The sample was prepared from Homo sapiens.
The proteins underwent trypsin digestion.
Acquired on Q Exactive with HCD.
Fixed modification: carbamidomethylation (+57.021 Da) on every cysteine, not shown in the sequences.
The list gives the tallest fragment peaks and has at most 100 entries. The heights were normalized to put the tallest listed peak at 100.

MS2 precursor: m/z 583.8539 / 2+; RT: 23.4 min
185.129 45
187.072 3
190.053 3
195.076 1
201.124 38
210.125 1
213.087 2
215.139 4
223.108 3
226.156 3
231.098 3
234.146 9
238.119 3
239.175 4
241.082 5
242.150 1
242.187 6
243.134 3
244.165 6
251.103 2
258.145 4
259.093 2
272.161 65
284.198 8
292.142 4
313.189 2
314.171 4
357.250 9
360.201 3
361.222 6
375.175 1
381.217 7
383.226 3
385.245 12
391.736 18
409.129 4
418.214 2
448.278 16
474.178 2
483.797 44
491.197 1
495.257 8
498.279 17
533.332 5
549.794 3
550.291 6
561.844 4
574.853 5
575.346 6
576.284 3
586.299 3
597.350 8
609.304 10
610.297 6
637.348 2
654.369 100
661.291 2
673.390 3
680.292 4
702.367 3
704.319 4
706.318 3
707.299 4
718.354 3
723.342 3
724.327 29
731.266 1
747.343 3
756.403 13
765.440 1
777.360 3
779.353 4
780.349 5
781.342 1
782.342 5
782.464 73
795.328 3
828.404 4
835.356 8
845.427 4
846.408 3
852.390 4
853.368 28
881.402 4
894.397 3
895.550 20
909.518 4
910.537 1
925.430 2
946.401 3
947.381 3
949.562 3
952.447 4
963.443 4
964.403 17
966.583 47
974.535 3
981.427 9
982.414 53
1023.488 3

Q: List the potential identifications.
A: TVAIKGVHSVR
Reliability: 0.99

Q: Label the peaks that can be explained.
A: 361.222 -> y3 | 498.279 -> y4 | 597.350 -> y5 | 654.369 -> y6 | 782.464 -> y7 | 391.736 -> y7++ | 895.550 -> y8 | 448.278 -> y8++ | 966.583 -> y9 | 483.797 -> y9++ | 533.332 -> y10++ | 201.124 -> b2 | 272.161 -> b3 | 385.245 -> b4 | 637.348 -> y6-NH3 | 765.440 -> y7-NH3 | 383.226 -> y7-NH3++ | 949.562 -> y9-NH3 | 244.165 -> a3 | 357.250 -> a4 | 574.853 -> precursor-H2O++ | 575.346 -> precursor-NH3++ | 185.129 -> int. AI | 242.187 -> int. IK | 284.198 -> int. VAI

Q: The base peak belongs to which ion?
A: The ion y6 accounts for m/z 654.369: the last 6 residues (GVHSVR), charge 1+.

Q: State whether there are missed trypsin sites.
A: The peptide has 1, after K5.

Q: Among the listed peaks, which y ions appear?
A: y3, y4, y5, y6, y7, y8, y9 and y10.

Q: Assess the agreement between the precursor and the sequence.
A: Calc. m/z 583.8538, error +0.1 ppm.